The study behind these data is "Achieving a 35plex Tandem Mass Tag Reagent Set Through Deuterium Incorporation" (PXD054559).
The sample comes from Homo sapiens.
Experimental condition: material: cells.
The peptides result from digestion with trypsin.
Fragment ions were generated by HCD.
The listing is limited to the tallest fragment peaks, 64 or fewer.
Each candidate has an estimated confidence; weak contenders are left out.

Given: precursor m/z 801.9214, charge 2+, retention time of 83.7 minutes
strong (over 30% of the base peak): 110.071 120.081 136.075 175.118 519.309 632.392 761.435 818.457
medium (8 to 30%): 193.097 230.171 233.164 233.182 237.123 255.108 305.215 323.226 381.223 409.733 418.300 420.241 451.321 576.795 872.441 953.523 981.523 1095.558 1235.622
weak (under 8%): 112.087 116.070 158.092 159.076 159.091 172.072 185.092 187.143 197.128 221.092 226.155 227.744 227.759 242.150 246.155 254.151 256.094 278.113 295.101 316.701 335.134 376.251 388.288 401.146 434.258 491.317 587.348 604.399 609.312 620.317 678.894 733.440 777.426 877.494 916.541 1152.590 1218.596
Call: (+304.21)-DVLEGYNGTIFA
ID confidence: 99%
PTMs: a TMTpro tag on the N-terminus
Formula: C67[13C]7H112N14[15N]2O23
Calculated monoisotopic mass: 1601.8262 Da
Precursor error: +1.3 ppm
Cleavages seen: 9 of 11
Peak assignments: Imm-F at 120.081, Imm-Y at 136.075, internal-GT at 159.076, internal-NG at 172.072, internal-GY-CO at 193.097, internal-GY at 221.092, y2 at 237.123, internal-YN at 278.113, intact tag at 305.215, internal-GYN at 335.134, b1 at 420.241, a2 at 491.317, b2 at 519.309, a3 at 604.399, b3 at 632.392, a4 at 733.440, b4 at 761.435, b5 at 818.457, a6 at 953.523, b6 at 981.523, b7 at 1095.558, b8 at 1152.590, b9-H2O at 1235.622